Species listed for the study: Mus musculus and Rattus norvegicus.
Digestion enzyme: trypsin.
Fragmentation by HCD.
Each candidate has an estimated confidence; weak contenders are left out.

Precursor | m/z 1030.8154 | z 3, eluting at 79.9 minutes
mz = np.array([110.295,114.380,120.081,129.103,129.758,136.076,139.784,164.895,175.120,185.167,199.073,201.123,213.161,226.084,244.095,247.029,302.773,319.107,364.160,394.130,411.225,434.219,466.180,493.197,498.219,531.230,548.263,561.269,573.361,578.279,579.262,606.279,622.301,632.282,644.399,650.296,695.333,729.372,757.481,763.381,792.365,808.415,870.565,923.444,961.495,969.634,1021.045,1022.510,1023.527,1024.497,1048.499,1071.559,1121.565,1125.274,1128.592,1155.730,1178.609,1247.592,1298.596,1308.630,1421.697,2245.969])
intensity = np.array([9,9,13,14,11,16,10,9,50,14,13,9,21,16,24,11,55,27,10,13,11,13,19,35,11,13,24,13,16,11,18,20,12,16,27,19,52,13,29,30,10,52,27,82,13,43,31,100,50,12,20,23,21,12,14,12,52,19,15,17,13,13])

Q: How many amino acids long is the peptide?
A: Residues: 27.

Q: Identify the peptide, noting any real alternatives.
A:
  TGC(+57.02)FIAIDTMLDMAENEGVVDIFNC(+57.02)VR - near certain, 99%

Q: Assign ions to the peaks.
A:
1022.510	y8
923.444	y7
808.415	y6
695.333	y5
1178.609	y10
175.120	y1
763.381	b7
319.107	b3
548.263	y4
244.095	EN internal
1121.565	y9
466.180	b4
1247.592	y22-H2O²⁺
650.296	b6
579.262	b5
226.084	EN-H2O internal
632.282	b6-H2O
1421.697	y12
434.219	y3
120.081	Imm-F
531.230	y4-NH3
622.301	a6

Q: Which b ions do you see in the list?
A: b3, b4, b5, b6 and b7.